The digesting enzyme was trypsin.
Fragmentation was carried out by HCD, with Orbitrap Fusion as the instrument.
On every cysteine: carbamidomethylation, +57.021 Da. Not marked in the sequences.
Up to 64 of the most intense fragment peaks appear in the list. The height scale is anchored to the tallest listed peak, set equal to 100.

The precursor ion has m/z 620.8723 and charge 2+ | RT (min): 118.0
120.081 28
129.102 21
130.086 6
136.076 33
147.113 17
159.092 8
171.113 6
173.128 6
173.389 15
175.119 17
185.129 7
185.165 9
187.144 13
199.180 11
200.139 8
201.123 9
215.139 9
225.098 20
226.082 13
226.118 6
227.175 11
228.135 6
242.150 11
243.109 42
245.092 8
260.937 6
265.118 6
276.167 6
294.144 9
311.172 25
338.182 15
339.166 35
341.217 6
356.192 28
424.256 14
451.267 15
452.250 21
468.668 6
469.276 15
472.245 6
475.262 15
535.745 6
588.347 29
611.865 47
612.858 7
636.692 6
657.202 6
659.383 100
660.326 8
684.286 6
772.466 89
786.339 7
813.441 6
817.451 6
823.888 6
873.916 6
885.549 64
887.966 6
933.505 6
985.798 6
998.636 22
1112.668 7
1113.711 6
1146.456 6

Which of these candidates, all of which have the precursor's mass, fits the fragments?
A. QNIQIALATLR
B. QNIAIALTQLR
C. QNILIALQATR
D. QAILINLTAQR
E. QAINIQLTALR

Candidate C.

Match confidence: confident
What each peak is: 175.119 -> y1; 185.129 -> int(IA); 199.180 -> int(IL-CO); 200.139 -> int(NI-CO); 225.098 -> b2-H2O; 226.082 -> b2-NH3; 227.175 -> int(IL); 228.135 -> int(NI); 242.150 -> int(LQ); 243.109 -> b2; 276.167 -> y2; 338.182 -> b3-H2O; 339.166 -> b3-NH3; 341.217 -> int(NIL); 356.192 -> b3; 451.267 -> b4-H2O; 452.250 -> b4-NH3; 469.276 -> b4; 475.262 -> y4; 588.347 -> y5; 611.865 -> precursor-H2O^2; 659.383 -> y6; 772.466 -> y7; 885.549 -> y8; 998.636 -> y9